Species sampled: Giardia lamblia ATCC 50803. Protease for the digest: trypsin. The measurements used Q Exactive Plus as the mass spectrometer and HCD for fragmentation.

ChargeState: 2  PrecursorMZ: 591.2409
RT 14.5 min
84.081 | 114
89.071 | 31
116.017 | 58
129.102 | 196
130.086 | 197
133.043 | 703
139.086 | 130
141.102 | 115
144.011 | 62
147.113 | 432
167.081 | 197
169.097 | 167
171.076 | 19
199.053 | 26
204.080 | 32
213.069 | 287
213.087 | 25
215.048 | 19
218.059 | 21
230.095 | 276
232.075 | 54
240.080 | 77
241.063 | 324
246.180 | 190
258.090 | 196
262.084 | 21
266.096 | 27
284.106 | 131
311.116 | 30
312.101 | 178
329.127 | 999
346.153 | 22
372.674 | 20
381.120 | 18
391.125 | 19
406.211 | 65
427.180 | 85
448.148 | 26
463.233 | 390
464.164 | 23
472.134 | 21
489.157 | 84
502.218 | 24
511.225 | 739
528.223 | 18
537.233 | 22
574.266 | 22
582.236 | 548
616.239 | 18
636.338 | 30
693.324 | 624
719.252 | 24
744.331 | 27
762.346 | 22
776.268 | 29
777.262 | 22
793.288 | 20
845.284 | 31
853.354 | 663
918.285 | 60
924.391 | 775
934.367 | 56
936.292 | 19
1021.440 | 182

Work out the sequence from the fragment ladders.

The precursor m/z of 591.2409 at charge 2+ translates to a neutral mass of 1180.467 Da.

y ions: C-terminus first, starting mass water plus a proton (19.018):
y1 147.113: +128.095 = K
y2 246.180: +99.067 = V
y3 406.211: +160.031 = C(+57.02)
y4 463.233: +57.022 = G
y6 693.324: +230.091 = tentatively E + T, or M + V, order unknown
y7 853.354: +160.030 = C(+57.02)
y8 924.391: +71.037 = A
y9 1021.440: +97.049 = P
Delta mass, final y ion to intact peptide (MH+): 160.03 = C(+57.02)

b ladder (N-terminus first), start = proton (1.007):
b2 258.090: +257.083 = tentatively C(+57.02) + P, or E + Q, order unknown
b3 329.127: +71.037 = A
b4 489.157: +160.030 = C(+57.02)
b6 719.252: +230.095 = tentatively E + T, or M + V, order unknown
b7 776.268: +57.016 = G
b8 936.292: +160.024 = C(+57.02)
Going from the last b ion to the whole peptide (MH+ minus water): 227.17 = tentatively K + V, order unknown

The steps fix C[Carbamidomethyl]PAC[Carbamidomethyl]<230.095>GC[Carbamidomethyl]VK, where a mass stands for residues that they leave open.

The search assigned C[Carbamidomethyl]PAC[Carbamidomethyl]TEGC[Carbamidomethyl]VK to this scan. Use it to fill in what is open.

230.095 Da is TE, whose residues add up to 230.090.
The peptide's calculated mass is 1180.468 Da.

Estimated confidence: confident, 99%
Identified fragments:
  84.081 imm K-NH3
  129.102 y1-H2O
  130.086 y1-NH3
  133.043 a1
  141.102 PA-CO internal
  147.113 y1
  169.097 PA internal
  204.080 AC[Carbamidomethyl]-CO internal
  218.059 GC[Carbamidomethyl] internal
  230.095 a2
  232.075 AC[Carbamidomethyl] internal
  240.080 b2-H2O
  246.180 y2
  258.090 b2
  262.084 C[Carbamidomethyl]T internal
  311.116 b3-H2O
  329.127 b3
  391.125 C[Carbamidomethyl]TE internal
  406.211 y3
  427.180 y7++
  448.148 C[Carbamidomethyl]TEG internal
  463.233 y4
  489.157 b4
  502.218 y9-H2O++
  511.225 y9++
  574.266 y5-H2O
  582.236 prec-H2O++
  616.239 PAC[Carbamidomethyl]TEG internal
  693.324 y6
  719.252 b6
  776.268 b7
  853.354 y7
  918.285 b8-H2O
  924.391 y8
  936.292 b8
  1021.440 y9